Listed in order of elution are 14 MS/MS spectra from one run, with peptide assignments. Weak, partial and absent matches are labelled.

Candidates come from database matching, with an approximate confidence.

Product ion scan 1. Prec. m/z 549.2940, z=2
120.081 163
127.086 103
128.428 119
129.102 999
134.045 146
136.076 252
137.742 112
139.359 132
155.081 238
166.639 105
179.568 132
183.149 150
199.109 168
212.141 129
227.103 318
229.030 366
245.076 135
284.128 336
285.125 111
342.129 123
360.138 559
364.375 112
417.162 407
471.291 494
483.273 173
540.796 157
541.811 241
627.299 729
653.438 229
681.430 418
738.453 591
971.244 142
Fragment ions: GP-CO internal = 127.086, y1 = 134.045, GP internal = 155.081, PE-CO internal = 199.109, PE internal = 227.103, y2-H2O = 245.076, y3-H2O = 342.129, y3 = 360.138, y4 = 417.162, b4 = 471.291, y6 = 627.299, a6 = 653.438, b6 = 681.430, b7 = 738.453
Best match: KKDVPLGPED
Certainty: fairly high
Could also be: none
Intensity explained: 54%; Source protein: Neurofascin (NFASC, O94856); Protein positions: 1251-1260; Species: Homo sapiens; Measured neutral mass: 1096.573 Da; Cleavage: one end was not made by the enzyme

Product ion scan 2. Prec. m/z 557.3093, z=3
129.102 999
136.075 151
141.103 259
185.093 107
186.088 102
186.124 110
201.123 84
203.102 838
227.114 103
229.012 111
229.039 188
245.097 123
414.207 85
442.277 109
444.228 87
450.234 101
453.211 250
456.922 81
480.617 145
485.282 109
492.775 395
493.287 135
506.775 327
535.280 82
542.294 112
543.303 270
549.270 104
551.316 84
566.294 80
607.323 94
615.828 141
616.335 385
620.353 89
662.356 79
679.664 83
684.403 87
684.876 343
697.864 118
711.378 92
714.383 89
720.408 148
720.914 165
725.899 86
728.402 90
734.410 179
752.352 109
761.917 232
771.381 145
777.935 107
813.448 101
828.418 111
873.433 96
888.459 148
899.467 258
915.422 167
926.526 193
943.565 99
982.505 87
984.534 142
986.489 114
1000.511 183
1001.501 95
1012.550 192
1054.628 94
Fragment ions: y2-H2O = 185.093, y2 = 203.102, b3 = 442.277, y10-H2O(2+) = 549.270, b10(2+) = 620.353, b5 = 684.403, b11(2+) = 684.876, b12-NH3(2+) = 725.899, b12(2+) = 734.410, b13(2+) = 777.935, b6 = 813.448, b7 = 926.526, b8 = 1054.628
Best match: KK(cam)QIEELKGQEVSP
Certainty: low
Could also be: K(cam)KQIEELKGQEVSP, very low; (cam)-KKQIEELKGQEVSP, very low
The peaks do not settle the modification site.
Measured neutral mass: 1668.906 Da

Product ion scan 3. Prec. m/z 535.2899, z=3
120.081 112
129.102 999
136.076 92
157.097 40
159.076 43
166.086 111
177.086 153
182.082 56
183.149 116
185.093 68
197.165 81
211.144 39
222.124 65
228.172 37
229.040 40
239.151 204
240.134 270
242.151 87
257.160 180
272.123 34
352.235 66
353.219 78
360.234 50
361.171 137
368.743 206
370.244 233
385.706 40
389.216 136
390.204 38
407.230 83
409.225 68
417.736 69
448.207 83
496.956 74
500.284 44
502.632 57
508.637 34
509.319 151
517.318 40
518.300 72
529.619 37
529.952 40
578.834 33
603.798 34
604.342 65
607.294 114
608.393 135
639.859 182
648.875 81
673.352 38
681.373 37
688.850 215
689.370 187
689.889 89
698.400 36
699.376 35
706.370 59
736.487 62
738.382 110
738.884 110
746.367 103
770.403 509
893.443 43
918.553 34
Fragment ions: y2-H2O = 159.076, y2 = 177.086, b2-NH3 = 211.144, b2 = 228.172, SPS internal = 272.123, y4 = 361.171, b7-H3PO4(2+) = 368.743, y8(2+) = 385.706, b7-NH3(2+) = 409.225, b7(2+) = 417.736, y5 = 448.207, p-H3PO4(3+) = 502.632, p-NH3(3+) = 529.619, p-NH3(3+)+i = 529.952, b10(2+) = 578.834, y11(2+) = 603.798, y12-H3PO4(2+) = 604.342, y13-H3PO4(2+) = 639.859, y7 = 673.352, y13(2+) = 688.850, b7-H3PO4 = 736.487, y14(2+) = 738.382, y14(2+)+i = 738.884, y8 = 770.403
Best match: KVAVVRT(ph)PPKSPSSA
Certainty: fairly high
Could also be: none
Intensity explained: 34%; Source protein: Microtubule-associated protein tau (MAPT, P10636); Protein positions: 542-556; Species: Homo sapiens; Measured neutral mass: 1602.848 Da

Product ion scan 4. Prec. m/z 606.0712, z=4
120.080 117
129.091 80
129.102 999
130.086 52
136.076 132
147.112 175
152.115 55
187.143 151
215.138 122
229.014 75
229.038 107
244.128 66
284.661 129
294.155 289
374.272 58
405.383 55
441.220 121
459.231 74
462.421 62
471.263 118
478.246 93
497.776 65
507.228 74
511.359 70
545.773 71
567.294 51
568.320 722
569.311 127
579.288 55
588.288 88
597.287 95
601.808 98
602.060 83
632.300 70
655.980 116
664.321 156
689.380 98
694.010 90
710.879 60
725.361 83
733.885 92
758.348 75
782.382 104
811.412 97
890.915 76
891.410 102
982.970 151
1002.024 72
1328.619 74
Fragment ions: y1-H2O = 129.102, y1-NH3 = 130.086, y1 = 147.112, y3 = 374.272, y8(2+) = 478.246, b9(2+) = 497.776, y12(2+) = 664.321, y6 = 689.380, y14(2+) = 782.382, y16(2+) = 890.915, y16(2+)+i = 891.410, y18(2+) = 982.970
Best match: KTLLALGC(cam)HVGISDEHAEDKVK selected as M+1
Certainty: fairly high
Could also be: none
Intensity explained: 34%; Source protein: Ryanodine receptor 2 (RYR2, Q92736); Protein positions: 941-962; Species: Homo sapiens; Measured neutral mass: 2420.256 Da (M+1 peak)

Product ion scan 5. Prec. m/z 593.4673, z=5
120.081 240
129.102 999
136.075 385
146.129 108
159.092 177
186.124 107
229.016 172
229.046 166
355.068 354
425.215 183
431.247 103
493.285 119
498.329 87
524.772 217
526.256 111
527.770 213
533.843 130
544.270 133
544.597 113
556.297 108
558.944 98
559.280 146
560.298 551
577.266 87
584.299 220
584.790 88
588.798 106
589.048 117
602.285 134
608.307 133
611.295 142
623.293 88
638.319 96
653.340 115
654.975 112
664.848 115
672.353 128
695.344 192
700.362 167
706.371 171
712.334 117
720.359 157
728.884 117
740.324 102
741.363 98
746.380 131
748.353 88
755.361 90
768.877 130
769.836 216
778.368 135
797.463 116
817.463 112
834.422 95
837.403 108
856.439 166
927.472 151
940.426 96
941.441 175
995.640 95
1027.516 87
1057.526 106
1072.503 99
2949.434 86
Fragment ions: imm(Y) = 136.075, imm(W) = 159.092, y3 = 425.215, b8(2+) = 524.772, b9(2+) = 560.298, y4 = 611.295, y5 = 740.324, b13(2+) = 748.353, y7 = 940.426
Best match: KEIRTQYEAMASSNM(ox)HEAEEWYRS selected as M+1
Certainty: medium
Could also be: KEIRTQYEAM(ox)ASSNMHEAEEWYRS selected as M+1, very low
The peaks do not settle the modification site.
Source protein: Glial fibrillary acidic protein (GFAP, P14136); Protein positions: 236-259; Species: Homo sapiens; Measured neutral mass: 2962.300 Da (M+1 peak)

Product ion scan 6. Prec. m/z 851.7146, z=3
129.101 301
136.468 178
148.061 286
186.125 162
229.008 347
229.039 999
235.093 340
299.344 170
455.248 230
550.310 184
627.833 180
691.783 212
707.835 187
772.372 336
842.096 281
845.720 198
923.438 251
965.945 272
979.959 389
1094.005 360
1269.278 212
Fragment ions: y1 = 148.061, b2 = 186.125, y2 = 235.093, b13(2+) = 707.835, b14(2+) = 772.372, p-NH3(3+) = 845.720, b18(2+) = 979.959, b20(2+) = 1094.005
Best match: KGLSGERAVEEEEEETANVEMSE selected as M+1
Certainty: fairly high
Could also be: none
Intensity explained: 37%; Source protein: Microtubule-associated protein 1A (MAP1A, P78559); Protein positions: 930-952; Species: Homo sapiens; Measured neutral mass: 2552.122 Da (M+1 peak)

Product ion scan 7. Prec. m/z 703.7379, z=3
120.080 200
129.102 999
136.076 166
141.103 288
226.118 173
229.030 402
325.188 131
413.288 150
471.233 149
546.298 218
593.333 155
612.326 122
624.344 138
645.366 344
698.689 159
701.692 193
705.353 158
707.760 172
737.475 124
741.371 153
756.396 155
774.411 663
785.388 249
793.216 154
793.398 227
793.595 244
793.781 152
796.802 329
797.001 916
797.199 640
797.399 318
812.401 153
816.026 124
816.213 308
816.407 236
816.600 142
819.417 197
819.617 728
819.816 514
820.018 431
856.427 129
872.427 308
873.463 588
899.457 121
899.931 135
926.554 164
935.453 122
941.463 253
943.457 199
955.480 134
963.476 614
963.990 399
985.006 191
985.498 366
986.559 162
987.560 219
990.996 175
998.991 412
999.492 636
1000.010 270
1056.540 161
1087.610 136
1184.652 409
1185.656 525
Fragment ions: b3 = 413.288, y5 = 546.298, y6 = 645.366, b6 = 737.475, y7-H2O = 756.396, y7 = 774.411, y8 = 873.463, y9 = 986.559, y10 = 1087.610, y11 = 1184.652, y11+i = 1185.656
Best match: KK(cam)VPQVSTPTLVEVSRNLG
Certainty: medium
Could also be: (cam)-KKVPQVSTPTLVEVSRNLG, very low
The peaks do not settle the modification site.
Measured neutral mass: 2108.192 Da

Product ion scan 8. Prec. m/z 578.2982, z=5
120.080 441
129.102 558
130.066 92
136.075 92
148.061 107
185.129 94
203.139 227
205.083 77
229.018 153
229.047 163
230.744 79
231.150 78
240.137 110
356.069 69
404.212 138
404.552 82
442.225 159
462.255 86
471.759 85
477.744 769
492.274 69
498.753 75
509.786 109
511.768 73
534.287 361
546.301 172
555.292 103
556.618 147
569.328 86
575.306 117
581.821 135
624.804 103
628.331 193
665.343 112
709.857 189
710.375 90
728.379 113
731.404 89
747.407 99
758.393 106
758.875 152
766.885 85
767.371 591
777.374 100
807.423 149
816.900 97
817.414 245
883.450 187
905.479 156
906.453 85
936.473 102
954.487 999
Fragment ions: imm(F) = 120.080, y1 = 148.061, y2 = 205.083, b8-H2O(2+) = 462.255, y9(2+) = 509.786, b9-H2O(2+) = 555.292, y11(2+) = 624.804, b10(2+) = 628.331, y13(2+) = 709.857, y14(2+) = 767.371, y7 = 777.374, y15(2+) = 816.900, y8 = 905.479
Best match: KFTGIKHEWQVN(deam)GLDDIKDRSTLGE
Certainty: fairly high
Could also be: none
Intensity explained: 26%; Source protein: Cofilin-2 (CFL2, Q9Y281); Protein positions: 127-151; Species: Homo sapiens; Measured neutral mass: 2886.455 Da

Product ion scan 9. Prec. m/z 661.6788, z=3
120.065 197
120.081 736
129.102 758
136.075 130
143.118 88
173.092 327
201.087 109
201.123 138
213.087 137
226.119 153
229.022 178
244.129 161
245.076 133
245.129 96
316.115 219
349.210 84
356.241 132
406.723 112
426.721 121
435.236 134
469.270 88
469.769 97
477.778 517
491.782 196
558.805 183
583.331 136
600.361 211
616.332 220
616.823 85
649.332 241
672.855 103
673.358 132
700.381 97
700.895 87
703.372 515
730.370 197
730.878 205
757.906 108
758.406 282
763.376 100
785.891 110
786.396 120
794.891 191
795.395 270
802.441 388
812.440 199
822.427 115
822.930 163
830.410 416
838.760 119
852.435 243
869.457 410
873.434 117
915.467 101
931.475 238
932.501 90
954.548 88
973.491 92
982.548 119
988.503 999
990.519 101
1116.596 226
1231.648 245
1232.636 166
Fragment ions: y1 = 120.065, imm(F) = 120.081, y2-H2O = 173.092, b5-H2O = 469.270, b13(2+) = 700.381, b14(2+) = 757.906, b14(2+)+i = 758.406, b15(2+) = 822.427, b15(2+)+i = 822.930, b8 = 873.434, b17(2+) = 931.475
Best match: KSLSAQEEKITALDEFAT selected as M+2
Certainty: fairly high
Could also be: none
Intensity explained: 19%; Source protein: Spectrin alpha chain, non-erythrocytic 1 (SPTAN1, Q13813); Protein positions: 514-531; Species: Homo sapiens; Measured neutral mass: 1982.015 Da (M+2 peak)

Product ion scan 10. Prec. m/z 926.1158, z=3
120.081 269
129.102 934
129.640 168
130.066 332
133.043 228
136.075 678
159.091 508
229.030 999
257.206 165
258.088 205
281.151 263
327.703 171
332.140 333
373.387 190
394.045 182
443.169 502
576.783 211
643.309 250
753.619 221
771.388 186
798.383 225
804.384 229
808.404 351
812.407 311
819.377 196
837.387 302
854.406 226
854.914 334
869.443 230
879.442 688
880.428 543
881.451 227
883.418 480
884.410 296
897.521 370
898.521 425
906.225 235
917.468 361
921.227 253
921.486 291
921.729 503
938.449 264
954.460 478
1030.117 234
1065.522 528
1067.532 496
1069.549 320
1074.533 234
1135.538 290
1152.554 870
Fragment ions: imm(C(cam)) = 133.043, imm(Y) = 136.075, imm(W) = 159.091, y2 = 281.151, PC(cam)GQ internal = 443.169, b10(2+) = 576.783, b7 = 808.404, b15(2+) = 854.406, b15(2+)+i = 854.914, b8 = 879.442, y8 = 883.418, y9 = 954.460, b9 = 1065.522, y10 = 1067.532, b10-NH3 = 1135.538, b10 = 1152.554
Best match: KGSIYC(cam)VAWSPC(cam)GQLLATGSNDKYV selected as M+2
Certainty: fairly high
Could also be: none
Intensity explained: 40%; Source protein: WD repeat-containing protein 47 (WDR47, O94967); Protein positions: 661-685; Species: Homo sapiens; Measured neutral mass: 2775.326 Da (M+2 peak)

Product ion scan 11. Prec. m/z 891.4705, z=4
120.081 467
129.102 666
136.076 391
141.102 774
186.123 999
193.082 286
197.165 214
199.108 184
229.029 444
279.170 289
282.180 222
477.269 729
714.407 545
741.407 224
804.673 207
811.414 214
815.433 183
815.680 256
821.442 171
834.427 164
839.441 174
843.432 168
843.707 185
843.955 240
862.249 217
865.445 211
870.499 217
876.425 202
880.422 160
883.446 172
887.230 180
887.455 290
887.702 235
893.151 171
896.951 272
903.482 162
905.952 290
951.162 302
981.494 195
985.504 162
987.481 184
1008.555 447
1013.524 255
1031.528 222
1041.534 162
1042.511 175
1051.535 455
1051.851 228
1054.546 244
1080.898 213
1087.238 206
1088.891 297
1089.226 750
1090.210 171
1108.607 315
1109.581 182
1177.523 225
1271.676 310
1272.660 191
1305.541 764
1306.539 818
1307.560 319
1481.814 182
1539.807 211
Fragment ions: no ion series assigned
Best match: no peptide assigned
Measured neutral mass: 3561.853 Da

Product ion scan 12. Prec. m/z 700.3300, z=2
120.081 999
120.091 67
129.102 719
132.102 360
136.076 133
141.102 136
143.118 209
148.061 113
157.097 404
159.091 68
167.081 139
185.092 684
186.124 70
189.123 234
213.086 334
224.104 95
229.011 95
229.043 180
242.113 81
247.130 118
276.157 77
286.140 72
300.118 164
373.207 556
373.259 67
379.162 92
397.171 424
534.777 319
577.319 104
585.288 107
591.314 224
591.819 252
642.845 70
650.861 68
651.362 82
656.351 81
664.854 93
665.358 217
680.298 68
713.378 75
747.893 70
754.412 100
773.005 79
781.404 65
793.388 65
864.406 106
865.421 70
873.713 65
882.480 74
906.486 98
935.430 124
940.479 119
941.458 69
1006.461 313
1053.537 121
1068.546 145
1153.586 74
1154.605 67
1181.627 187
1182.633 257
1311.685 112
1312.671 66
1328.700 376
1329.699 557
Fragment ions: imm(F) = 120.081, y1 = 148.061, b1 = 186.124, y2 = 247.130, b8 = 935.430, b9 = 1006.461
Best match: (cam)-KAVMDDFAAFVE
Certainty: very low
Could also be: KAVMDD(cam)FAAFVE, very low; KAVMD(cam)DFAAFVE, very low; KAVM(cam)DDFAAFVE, very low
The peaks do not settle the modification site.
Measured neutral mass: 1398.645 Da

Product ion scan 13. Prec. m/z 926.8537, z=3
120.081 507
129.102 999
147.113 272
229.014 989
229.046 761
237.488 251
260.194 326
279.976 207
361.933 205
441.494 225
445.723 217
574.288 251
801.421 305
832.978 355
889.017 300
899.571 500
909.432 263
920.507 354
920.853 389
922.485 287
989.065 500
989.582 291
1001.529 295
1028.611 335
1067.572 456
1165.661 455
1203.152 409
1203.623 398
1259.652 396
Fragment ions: y1-H2O = 129.102, y1 = 147.113, y2 = 260.194, b5 = 574.288, b7 = 801.421, y18(2+) = 889.017, y9 = 899.571, p-H2O(3+) = 920.507, p-NH3(3+) = 920.853, y20(2+) = 989.065, b9 = 1001.529, y10 = 1028.611, b21(2+) = 1067.572, y11 = 1165.661, b24(2+) = 1203.152
Best match: KSKDDQVTVIGAGVTLHEALAAAELLK selected as M+1
Certainty: fairly high
Could also be: none
Intensity explained: 53%; Source protein: Transketolase (TKT, P29401); Protein positions: 497-523; Species: Homo sapiens; Measured neutral mass: 2777.539 Da (M+1 peak)

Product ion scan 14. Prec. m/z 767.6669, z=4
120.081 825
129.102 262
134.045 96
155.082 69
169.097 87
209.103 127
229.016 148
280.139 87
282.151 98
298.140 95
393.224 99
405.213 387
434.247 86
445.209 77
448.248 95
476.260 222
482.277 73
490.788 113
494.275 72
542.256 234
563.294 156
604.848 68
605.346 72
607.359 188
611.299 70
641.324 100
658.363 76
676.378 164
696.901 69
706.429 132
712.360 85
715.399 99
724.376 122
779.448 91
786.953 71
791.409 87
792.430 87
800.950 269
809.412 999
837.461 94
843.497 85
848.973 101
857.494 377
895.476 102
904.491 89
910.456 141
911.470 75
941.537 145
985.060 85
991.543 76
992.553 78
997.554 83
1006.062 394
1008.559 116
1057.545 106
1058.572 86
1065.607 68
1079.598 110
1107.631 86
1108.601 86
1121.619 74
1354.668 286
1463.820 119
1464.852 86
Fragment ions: no ion series assigned
Best match: not identified
Measured neutral mass: 3066.638 Da

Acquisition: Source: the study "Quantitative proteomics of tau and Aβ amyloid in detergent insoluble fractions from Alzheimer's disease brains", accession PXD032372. The sample derives from Homo sapiens. 1% sarkosyl extraction of frontal cortex, 100,000g pellet, trypsin or Lys-N digestion, stable isotope labelled standards, label-free LC-MS/MS on Orbitrap. Experimental condition: material: frontal cortex; clinical group: Alzheimer's disease. Proteolysis was carried out with Lys-N. Instrument: Orbitrap Eclipse; fragmentation: HCD.